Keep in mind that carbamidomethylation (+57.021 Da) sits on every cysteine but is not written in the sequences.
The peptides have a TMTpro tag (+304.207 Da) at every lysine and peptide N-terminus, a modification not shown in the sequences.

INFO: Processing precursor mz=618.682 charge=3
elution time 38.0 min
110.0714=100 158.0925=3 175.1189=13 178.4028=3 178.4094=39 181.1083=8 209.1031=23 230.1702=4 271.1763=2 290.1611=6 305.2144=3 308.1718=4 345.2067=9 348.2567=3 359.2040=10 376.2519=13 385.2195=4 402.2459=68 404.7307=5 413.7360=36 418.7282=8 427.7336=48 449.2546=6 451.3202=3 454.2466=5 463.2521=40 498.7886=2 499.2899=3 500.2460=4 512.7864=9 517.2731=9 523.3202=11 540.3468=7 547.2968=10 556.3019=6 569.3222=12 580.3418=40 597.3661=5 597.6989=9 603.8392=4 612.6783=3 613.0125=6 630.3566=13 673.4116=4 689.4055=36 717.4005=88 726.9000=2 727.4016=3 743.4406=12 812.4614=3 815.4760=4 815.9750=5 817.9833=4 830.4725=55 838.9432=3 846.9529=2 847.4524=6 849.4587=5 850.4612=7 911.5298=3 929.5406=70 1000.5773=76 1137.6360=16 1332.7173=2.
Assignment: AFGHHAVSLLDGGLR, very strong
Mods: only the fixed ones | Elemental formula: C77[13C]7H133N23[15N]2O22 | Explained intensity: 82% | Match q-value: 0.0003 | Protein: 3-mercaptopyruvate sulfurtransferase (MPST, P25325) | Location: 119-133 | Neutral mass: 1853.024 Da | Residues whose order the peaks leave open: G12-L14
Fragment ions: 110.0714 is Imm-H | 158.0925 is y1-NH3 | 175.1189 is y1 | 181.1083 is int. HA-CO | 209.1031 is int. HA | 271.1763 is y2-NH3 | 305.2144 is tag ion | 308.1718 is int. HAV | 348.2567 is a1 | 359.2040 is b4++ | 376.2519 is b1 | 385.2195 is y4-NH3 | 402.2459 is y4 | 418.7282 is b5-H2O++ | 427.7336 is b5++ | 454.2466 is b6-H2O++ | 463.2521 is b6++ | 500.2460 is y5-NH3 | 512.7864 is b7++ | 517.2731 is y5 | 523.3202 is b2 | 547.2968 is b8-H2O++ | 556.3019 is b8++ | 569.3222 is y11++ | 580.3418 is b3 | 603.8392 is b9-H2O++ | 612.6783 is precursor-H2O+++ | 613.0125 is precursor-NH3+++ | 630.3566 is y6 | 689.4055 is a4 | 717.4005 is b4 | 726.9000 is b11++ | 727.4016 is b11++ 13C | 743.4406 is y7 | 812.4614 is y8-H2O | 830.4725 is y8 | 911.5298 is y9-H2O | 929.5406 is y9 | 1000.5773 is y10 | 1137.6360 is y11

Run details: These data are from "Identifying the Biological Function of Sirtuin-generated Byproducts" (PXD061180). Species of origin: Homo sapiens. The enzyme used for digestion was trypsin. The spectra come from Orbitrap Fusion Lumos, and fragmentation was by HCD.